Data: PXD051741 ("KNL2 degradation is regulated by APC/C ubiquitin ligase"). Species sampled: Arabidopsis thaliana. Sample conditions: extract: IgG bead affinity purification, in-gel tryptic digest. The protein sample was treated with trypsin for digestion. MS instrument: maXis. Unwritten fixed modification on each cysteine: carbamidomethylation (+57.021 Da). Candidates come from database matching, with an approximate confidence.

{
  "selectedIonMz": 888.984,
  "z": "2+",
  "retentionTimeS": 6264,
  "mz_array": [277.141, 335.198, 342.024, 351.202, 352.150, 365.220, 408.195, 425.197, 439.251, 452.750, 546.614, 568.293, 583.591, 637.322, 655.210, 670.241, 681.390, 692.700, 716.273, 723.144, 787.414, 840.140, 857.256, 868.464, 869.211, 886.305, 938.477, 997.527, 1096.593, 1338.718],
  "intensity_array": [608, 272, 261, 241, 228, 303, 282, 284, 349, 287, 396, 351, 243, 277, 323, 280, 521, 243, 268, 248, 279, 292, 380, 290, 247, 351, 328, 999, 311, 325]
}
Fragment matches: y3 (335.20), b4 (439.25), b5 (568.29), b6 (681.39), y9 (997.53), y10 (1096.59), y12 (1338.72)
First choice: (-17.03)-QTLLELVDYIATVSTK (prob. 90%)
PTMs: cyclisation to pyroglutamate on the N-terminus; Molecular formula: C81H133N17O27; Calculated monoisotopic mass: 1775.9557 Da; Bond coverage: 5 of 15; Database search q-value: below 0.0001; Observed mass: 1775.953 Da